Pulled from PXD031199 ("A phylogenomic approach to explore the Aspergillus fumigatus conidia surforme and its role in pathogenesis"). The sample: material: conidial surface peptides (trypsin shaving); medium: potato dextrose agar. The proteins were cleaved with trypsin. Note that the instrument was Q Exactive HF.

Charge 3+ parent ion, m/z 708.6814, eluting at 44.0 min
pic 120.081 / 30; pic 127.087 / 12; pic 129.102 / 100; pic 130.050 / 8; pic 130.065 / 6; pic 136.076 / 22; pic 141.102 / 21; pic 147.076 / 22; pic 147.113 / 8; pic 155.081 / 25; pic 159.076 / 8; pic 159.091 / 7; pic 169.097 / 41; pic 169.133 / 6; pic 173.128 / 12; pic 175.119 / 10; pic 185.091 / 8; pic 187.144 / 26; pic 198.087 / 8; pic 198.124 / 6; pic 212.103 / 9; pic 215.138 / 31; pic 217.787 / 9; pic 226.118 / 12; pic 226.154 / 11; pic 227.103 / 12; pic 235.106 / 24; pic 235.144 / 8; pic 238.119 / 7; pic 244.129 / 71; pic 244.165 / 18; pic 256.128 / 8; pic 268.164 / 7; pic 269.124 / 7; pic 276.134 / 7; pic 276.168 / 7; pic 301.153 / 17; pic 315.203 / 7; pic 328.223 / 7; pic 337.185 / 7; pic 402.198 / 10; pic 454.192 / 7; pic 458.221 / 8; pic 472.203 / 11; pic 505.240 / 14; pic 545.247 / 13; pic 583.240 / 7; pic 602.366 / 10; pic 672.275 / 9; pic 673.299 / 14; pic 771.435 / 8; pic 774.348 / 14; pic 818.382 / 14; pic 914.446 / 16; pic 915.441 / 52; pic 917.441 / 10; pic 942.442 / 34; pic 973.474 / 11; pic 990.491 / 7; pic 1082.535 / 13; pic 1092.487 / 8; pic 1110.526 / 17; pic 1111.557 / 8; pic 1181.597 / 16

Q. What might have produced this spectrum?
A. SRWDQTPAPAVPGTTDEAPK
Confidence: firm

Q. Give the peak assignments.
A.
| m/z | ion |
|---|---|
| 129.102 | y1-18 |
| 915.441 | y9 |
| 942.442 | b8 |
| 244.165 | y2 |
| 1110.526 | b10 |
| 914.446 | a8 |
| 774.348 | b6 |
| 673.299 | b5 |
| 818.382 | y8 |
| 1082.535 | a10 |
| 545.247 | b4 |
| 472.203 | int(PGTTD) |
| 226.154 | y2-18 |
| 147.113 | y1 |
| 256.128 | int(PGT) |
| 458.221 | y9^2 |
| 268.164 | int(PAV) |
| 238.119 | int(PGT-18) |
| 159.091 | Imm-W |
| 337.185 | int(PAPA) |
| 315.203 | y3 |

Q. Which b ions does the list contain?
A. b4, b5, b6, b8 and b10.

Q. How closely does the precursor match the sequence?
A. The error is -2.8 ppm, given a calculated m/z of 708.6834.

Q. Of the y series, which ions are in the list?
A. y1, y2, y3, y8 and y9.

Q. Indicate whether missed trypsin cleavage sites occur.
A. 1 (after R2).